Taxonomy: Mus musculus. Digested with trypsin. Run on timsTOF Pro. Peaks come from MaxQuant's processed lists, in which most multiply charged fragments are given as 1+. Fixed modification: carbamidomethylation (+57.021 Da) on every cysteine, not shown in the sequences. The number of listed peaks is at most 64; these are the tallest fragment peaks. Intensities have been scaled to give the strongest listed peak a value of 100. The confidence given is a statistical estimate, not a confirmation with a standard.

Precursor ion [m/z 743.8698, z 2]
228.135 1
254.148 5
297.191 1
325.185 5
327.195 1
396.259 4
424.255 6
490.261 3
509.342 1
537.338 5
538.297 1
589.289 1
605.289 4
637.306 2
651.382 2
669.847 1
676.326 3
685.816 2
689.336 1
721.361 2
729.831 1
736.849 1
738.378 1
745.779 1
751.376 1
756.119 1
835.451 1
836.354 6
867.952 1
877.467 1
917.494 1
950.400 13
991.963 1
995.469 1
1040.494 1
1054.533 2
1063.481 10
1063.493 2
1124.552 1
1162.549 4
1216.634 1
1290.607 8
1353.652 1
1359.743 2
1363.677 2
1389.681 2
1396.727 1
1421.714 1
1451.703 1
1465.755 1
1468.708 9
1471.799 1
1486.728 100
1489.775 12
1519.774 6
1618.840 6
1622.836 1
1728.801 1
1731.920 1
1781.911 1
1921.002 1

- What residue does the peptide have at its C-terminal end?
  K = lysine.

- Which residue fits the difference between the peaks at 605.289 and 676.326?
  It works out to 71.037, which fits alanine (A) (residue mass 71.037).

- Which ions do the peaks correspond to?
  490.26 -> y5 | 605.29 -> y6 | 676.33 -> y7 | 836.35 -> y8 | 950.40 -> y9 | 1063.48 -> y10 | 1162.55 -> y11 | 1290.61 -> y13 | 1389.68 -> y14 | 254.15 -> b3 | 325.19 -> b4 | 424.26 -> b5 | 537.34 -> b6 | 651.38 -> b7 | 297.19 -> a4 | 396.26 -> a5 | 509.34 -> a6 | 1486.73 -> parent | 228.14 -> int. VGA

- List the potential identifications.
  - PVGAVINCADNTGAK | 99%

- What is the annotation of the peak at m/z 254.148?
  The signal at m/z 254.148 is annotated b3: the first 3 residues (PVG), charge 1+.